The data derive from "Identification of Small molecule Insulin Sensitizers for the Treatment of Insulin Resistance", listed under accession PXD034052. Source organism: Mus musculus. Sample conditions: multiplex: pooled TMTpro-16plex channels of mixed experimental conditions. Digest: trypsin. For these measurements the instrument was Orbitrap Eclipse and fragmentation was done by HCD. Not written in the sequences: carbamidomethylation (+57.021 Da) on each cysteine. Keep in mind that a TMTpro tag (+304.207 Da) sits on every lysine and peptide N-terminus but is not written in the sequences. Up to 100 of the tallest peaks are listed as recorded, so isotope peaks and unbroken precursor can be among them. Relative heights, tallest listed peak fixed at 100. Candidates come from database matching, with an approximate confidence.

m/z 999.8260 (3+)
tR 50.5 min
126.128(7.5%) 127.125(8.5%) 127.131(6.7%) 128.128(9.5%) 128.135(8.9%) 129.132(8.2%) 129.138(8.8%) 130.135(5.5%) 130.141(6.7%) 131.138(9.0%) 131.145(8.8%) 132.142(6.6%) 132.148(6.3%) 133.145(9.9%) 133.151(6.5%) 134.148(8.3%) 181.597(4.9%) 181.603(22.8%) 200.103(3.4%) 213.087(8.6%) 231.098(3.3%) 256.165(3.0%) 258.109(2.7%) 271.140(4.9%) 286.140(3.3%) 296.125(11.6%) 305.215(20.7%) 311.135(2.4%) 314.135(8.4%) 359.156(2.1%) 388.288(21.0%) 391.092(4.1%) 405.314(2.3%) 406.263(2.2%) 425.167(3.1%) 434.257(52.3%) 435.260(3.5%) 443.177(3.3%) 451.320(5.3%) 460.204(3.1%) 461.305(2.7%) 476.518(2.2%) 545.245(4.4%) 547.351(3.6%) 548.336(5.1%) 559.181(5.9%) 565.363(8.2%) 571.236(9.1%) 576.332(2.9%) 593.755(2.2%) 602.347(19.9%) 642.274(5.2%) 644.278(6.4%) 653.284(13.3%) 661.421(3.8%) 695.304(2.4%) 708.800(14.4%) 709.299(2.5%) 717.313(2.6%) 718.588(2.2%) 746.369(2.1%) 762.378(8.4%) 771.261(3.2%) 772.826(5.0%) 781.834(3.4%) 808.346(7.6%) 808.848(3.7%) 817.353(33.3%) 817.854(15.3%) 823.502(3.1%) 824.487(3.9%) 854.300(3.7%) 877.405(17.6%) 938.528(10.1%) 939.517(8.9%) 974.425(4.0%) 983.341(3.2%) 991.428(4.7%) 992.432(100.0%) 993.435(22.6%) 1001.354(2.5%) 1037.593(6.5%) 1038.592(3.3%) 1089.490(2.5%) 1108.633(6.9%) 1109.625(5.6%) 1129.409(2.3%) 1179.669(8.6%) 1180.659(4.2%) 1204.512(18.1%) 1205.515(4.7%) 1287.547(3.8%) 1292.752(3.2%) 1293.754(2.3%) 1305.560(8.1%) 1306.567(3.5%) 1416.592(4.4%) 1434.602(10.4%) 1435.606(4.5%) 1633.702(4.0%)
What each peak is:
- 451.320: y1 +K
- 548.336: y2 +N[Ammonia-loss]
- 661.421: y3 +I
- 824.487: y4 +Y
- 939.517: y5 +D
- 434.257: b1 +E
- 602.347: b3 +PA
- 762.378: b4 +C
- 877.405: b5 +D
- 992.432: b6 +D
- 1089.490: b7 +P
- 1204.512: b8 +D
- 1305.560: b9 +T
- 1434.602: b10 +E
- 1633.702: b12 +QA
- 974.425: b6-18
- 1287.547: b9-18
- 1416.592: b10-18
- 406.263: a1
- 200.103: internal QA
- 213.087: internal DP
- 231.098: internal TE
- 256.165: internal AAL
- 258.109: internal EQ
- 271.140: internal QAA
- 286.140: internal AVD
- 296.125: internal PDT-18
- 314.135: internal PDT
- 359.156: internal TEQ
- 391.092: internal CDD
- 443.177: internal PDTE
- 559.181: internal PACDD
- 571.236: internal PDTEQ
- 642.274: internal PDTEQA
- 305.215: tag ion
- 126.128: reporter
- 127.125: reporter
- 127.131: reporter
- 128.128: reporter
- 128.135: reporter
- 129.132: reporter
- 129.138: reporter
- 130.135: reporter
- 130.141: reporter
- 131.138: reporter
- 131.145: reporter
- 132.142: reporter
- 132.148: reporter
- 133.145: reporter
- 133.151: reporter
- 134.148: reporter
- 435.260: b1 13C
- 993.435: b6 13C
- 1205.515: b8 13C
- 1306.567: b9 13C
- 1435.606: b10 13C
Candidate sequences:
  EPACDDPDTEQAALAAVDYIN[Ammonia-loss]K (prob. 0.50)
  anything else (prob. 0.50)